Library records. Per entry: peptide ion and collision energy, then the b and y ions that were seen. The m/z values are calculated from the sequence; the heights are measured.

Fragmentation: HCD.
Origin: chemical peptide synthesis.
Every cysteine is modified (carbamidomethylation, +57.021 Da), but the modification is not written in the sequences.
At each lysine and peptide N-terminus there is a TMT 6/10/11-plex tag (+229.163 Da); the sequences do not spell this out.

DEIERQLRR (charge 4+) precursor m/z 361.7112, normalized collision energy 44
175.119 67 y1
222.656 2 y3²⁺
243.493 4 y5³⁺
286.507 1 y6³⁺
286.685 9 y4²⁺
324.202 3 y7³⁺
345.197 100 b1
367.216 2 y8³⁺
429.257 1 y6²⁺
436.737 3 b5²⁺
474.240 38 b2
500.767 1 b6²⁺
572.363 1 y4
587.324 4 b3
716.366 1 b4

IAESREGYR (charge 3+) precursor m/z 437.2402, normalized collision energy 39
175.119 30 y1
338.182 4 y2
340.677 2 y5²⁺
343.254 23 b1
384.193 100 y6²⁺
393.737 7 b5²⁺
395.204 28 y3
414.291 37 b2
448.715 1 y7²⁺
458.258 3 b6²⁺
484.233 13 y8²⁺
486.769 14 b7²⁺
524.246 24 y4
543.334 37 b3
568.301 11 b8²⁺
630.366 4 b4

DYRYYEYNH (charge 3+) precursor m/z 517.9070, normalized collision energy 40
156.077 100 y1
217.095 1 y3²⁺
270.120 6 y2
332.684 14 b3²⁺
345.197 59 b1
414.216 6 b4²⁺
433.183 2 y3
495.748 10 b5²⁺
508.260 7 b2
560.269 29 b6²⁺
641.801 6 b7²⁺
698.822 7 b8²⁺
1119.531 2 b6

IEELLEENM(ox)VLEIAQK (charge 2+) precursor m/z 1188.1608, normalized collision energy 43
343.254 39 b1
376.276 47 y1
472.297 58 b2
504.334 31 y2
575.371 42 y3
601.339 100 b3
688.456 16 y4
714.424 61 b4
817.498 9 y5
827.508 35 b5
930.582 7 y6
956.550 24 b6
1029.651 3 y7
1085.593 13 b7
1199.636 8 b8

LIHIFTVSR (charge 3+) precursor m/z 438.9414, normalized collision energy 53
175.119 15 y1
262.151 4 y2
343.254 100 b1
361.219 3 y3
456.338 28 b2
462.267 4 y4
593.397 2 b3
609.336 3 y5